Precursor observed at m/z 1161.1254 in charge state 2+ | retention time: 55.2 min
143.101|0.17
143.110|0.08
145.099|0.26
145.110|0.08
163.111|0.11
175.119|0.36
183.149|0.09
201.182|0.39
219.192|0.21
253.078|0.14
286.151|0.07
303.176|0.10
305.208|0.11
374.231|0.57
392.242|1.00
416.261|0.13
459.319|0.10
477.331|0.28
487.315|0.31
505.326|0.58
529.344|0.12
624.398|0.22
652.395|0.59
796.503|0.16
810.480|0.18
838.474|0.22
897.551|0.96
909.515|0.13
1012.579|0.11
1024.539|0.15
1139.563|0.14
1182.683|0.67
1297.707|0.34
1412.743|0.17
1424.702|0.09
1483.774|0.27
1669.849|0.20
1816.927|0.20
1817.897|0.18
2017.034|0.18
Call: [iTRAQ8plex]-SIFWADDGLDTGPILLQR
How sure: 0.99
Lower-ranked matches: none close
Precursor mass error: -0.3 ppm
Bond coverage: 14 of 17
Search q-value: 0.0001
Protein: 10-formyltetrahydrofolate dehydrogenase (C7M84_014802, A0A3R7PD39)
Taxon: Penaeus vannamei
Neutral mass: 2320.236 Da
Peak identities: 175.119 -> y1, 286.151 -> y2-NH3, 303.176 -> y2, 392.242 -> b1, 416.261 -> y3, 477.331 -> a2, 487.315 -> b2-H2O, 505.326 -> b2, 529.344 -> y4, 624.398 -> a3, 652.395 -> b3, 796.503 -> y7, 810.480 -> a4, 838.474 -> b4, 897.551 -> y8, 909.515 -> b5, 1012.579 -> y9, 1024.539 -> b6, 1139.563 -> b7, 1182.683 -> y11, 1297.707 -> y12, 1412.743 -> y13, 1424.702 -> b10, 1483.774 -> y14, 1669.849 -> y15, 1816.927 -> y16

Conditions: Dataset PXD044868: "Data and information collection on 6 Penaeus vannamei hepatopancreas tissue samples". Source organism: Penaeus vannamei. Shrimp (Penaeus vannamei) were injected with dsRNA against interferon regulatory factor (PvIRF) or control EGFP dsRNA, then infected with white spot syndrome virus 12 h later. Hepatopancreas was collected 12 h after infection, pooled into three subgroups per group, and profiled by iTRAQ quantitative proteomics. Recorded for this sample: material: hepatopancreas; treatment: white spot syndrome virus infection; time: 12 h post infection. Cleaved with trypsin. MS/MS acquired on Q Exactive HF.